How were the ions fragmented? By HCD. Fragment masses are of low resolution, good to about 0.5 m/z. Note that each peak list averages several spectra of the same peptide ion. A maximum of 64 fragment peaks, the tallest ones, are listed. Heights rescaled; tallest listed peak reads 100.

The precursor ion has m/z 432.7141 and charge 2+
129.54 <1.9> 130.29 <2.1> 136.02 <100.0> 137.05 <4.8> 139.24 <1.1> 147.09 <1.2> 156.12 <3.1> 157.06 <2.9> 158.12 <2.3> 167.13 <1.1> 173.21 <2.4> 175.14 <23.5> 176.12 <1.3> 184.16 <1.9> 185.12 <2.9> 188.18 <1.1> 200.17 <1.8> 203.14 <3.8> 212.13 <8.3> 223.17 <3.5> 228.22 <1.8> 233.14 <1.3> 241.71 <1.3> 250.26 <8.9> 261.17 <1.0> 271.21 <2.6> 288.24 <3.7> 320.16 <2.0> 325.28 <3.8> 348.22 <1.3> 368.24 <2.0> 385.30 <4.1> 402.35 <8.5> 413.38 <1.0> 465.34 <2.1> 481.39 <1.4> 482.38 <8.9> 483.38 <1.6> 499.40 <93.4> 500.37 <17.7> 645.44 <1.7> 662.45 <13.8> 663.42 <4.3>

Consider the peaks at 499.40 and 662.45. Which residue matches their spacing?
A difference of 163.05 is observed; it matches tyrosine (Y), residue mass 163.06.

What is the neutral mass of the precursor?
863.414 Da, i.e. (m/z − 1.00728) × 2.

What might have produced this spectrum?
1. DSYPNLR (confidence 0.99)

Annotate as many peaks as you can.
- 136.02: Y immonium
- 499.40: y_4
- 175.14: y_1 or a_2
- 500.37: y_4 13C
- 662.45: y_5
- 482.38: y_4-NH3
- 250.26: y_4^2
- 402.35: y_3
- 663.42: y_5 13C
- 385.30: y_3-NH3
- 203.14: b_2
- 288.24: y_2
- 185.12: b_2-H2O
- 271.21: y_2-NH3
- 483.38: y_4-NH3 13C

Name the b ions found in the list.
b2.